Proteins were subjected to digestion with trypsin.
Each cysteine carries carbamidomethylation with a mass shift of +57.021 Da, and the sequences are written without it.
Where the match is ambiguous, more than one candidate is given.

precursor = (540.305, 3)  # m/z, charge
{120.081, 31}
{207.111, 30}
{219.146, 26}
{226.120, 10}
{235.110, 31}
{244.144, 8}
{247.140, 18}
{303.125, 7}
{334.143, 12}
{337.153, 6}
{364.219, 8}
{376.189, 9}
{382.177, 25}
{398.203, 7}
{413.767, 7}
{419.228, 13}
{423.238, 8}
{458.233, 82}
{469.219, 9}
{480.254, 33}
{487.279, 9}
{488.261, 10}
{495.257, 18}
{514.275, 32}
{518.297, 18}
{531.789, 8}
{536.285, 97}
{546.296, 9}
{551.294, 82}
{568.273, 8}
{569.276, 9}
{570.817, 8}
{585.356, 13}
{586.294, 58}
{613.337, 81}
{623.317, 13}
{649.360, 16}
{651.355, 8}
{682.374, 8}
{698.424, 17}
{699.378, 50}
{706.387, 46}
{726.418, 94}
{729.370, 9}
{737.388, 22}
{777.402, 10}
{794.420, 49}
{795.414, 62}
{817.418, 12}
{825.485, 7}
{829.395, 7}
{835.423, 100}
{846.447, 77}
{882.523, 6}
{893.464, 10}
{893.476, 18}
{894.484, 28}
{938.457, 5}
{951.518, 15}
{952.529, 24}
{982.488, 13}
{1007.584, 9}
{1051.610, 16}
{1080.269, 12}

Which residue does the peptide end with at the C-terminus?
Arginine (R).

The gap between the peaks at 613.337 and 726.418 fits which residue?
That is a gap of 113.081, so it matches leucine or isoleucine (L/I) (residue mass 113.084).

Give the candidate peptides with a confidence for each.
RGGGSVVIVGSVAGFTR [0.99]

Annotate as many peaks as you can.
120.081 -> imm. F, 423.238 -> y3, 480.254 -> y4, 514.275 -> b6, 551.294 -> y5, 613.337 -> b7, 698.424 -> a8, 726.418 -> b8, 737.388 -> y7, 777.402 -> y8-17, 794.420 -> y8, 825.485 -> b9, 882.523 -> b10, 893.476 -> y9, 952.529 -> b11-17, 1051.610 -> b12-17